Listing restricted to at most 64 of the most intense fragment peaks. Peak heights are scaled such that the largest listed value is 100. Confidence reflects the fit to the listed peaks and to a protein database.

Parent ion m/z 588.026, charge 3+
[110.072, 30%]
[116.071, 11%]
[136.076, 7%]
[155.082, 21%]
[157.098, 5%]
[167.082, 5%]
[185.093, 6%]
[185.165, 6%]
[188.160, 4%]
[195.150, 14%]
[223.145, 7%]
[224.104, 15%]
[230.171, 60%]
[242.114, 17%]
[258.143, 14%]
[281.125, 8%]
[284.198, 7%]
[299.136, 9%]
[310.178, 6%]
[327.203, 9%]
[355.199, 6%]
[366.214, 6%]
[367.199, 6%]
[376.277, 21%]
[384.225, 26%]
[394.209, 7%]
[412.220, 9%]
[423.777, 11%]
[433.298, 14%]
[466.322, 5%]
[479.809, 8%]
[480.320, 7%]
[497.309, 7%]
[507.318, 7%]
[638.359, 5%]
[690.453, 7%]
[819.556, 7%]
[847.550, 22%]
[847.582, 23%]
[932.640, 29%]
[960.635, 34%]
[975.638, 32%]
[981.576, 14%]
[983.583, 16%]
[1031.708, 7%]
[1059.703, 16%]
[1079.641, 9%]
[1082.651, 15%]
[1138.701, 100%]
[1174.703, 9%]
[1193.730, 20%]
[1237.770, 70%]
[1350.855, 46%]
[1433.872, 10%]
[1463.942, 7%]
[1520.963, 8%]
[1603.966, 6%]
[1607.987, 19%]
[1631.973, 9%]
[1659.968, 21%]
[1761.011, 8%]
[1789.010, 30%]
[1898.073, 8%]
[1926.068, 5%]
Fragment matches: 376.277: y1 +K[+229.1629] | 433.298: y2 +G | 847.582: y4 +GK[+229.1629] | 975.638: y5 +Q | 1138.701: y6 +Y | 1237.770: y7 +V | 1350.855: y8 +L | 1463.942: y9 +L | 1520.963: y10 +G | 1607.987: y11 +S | 155.082: b2 +GP | 242.114: b3 +S | 299.136: b4 +G | 412.220: b5 +L | 479.809: y5-NH3++ | 224.104: b3-H2O | 281.125: b4-H2O | 394.209: b5-H2O | 384.225: a5 | 157.098: internal-PS-CO | 167.082: internal-PS-H2O | 185.093: internal-PS | 258.143: internal-SGL | 284.198: internal-GLL | 355.199: internal-PSGL | 136.076: imm. Y | 230.171: tag ion
Top hit: GPSGLLVYQGK[+229.1629]GK[+229.1629], 0.99
Modified residues: a TMT 6/10/11-plex tag on K11 and a TMT 6/10/11-plex tag on K13
Molecular formula: C75[13C]8H138N18[15N]2O21
Share of listed intensity explained: 56%
Backbone bonds with an ion: 10 of 12
Source protein: NADH-cytochrome b5 reductase 3 (CYB5R3, P00387)
Protein positions: 144-156
Measured neutral mass: 1761.056 Da

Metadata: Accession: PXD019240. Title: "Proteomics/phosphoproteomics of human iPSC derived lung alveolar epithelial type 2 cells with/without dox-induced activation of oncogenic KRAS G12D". This sample is of Homo sapiens origin. The sample: strain: iPSC line with NKX2-1 GFP and SFTPC tdTomato reporters; material: iPSC-derived alveolar epithelial type 2 cells; genotype: doxycycline-inducible KRAS G12D in AAVS1; extract: whole proteome; tmt mix: doxycycline vs vehicle. Proteolysis: trypsin. Acquired on Q Exactive HF-X. Processing: isotope clusters collapsed and converted to charge 1; other peaks left as measured.